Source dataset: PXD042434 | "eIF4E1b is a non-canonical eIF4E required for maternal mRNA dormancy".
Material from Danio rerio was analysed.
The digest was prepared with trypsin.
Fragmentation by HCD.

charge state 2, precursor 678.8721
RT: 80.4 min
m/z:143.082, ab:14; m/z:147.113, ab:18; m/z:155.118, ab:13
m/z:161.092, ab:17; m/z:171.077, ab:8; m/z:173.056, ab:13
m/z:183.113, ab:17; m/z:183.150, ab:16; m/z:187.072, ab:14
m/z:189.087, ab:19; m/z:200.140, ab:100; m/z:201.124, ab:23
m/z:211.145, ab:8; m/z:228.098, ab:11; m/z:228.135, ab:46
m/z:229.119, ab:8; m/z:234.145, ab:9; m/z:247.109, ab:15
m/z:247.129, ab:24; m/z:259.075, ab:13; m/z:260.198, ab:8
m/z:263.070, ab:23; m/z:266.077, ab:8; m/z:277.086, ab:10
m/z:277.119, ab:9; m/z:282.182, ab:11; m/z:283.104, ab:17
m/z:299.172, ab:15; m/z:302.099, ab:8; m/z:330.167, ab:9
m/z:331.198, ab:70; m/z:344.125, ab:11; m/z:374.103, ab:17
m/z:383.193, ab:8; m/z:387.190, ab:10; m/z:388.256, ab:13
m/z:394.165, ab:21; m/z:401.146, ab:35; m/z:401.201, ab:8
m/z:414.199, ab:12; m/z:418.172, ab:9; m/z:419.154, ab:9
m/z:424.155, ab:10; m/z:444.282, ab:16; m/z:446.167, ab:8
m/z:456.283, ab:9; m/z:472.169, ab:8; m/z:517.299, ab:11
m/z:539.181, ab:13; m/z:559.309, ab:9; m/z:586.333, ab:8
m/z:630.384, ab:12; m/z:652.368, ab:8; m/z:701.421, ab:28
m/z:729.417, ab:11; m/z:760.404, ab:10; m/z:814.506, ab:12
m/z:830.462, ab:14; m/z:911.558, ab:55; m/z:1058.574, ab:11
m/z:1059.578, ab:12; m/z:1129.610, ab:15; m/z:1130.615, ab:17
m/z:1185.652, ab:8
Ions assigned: y1 at 147.113, a2 at 200.140, b2 at 228.135, y2 at 234.145, b3 at 299.172, int. DLT at 330.167, y3 at 331.198, int. TAVD at 387.190, int. ADLT at 401.201, b4 at 414.199, y4 at 444.282, y5 at 559.309, y7 at 729.417, y8 at 830.462, y10 at 1058.574, y10 isotope at 1059.578, y11 at 1129.610, y11 isotope at 1130.615
Putative IDs:
1. NLADLTAVDIPSK [confident]
Mods: none
Theoretical neutral mass: 1355.7296 Da
Mass error: +0.0 ppm
Intensity explained: 38%
Backbone bonds with an ion: 10 of 12
Source protein: NADH dehydrogenase [ubiquinone] iron-sulfur protein 3, mitochondrial (ndufs3, Q566S4)
Organism: Danio rerio
Order not shown by the fragments: N1-L2, A7-V8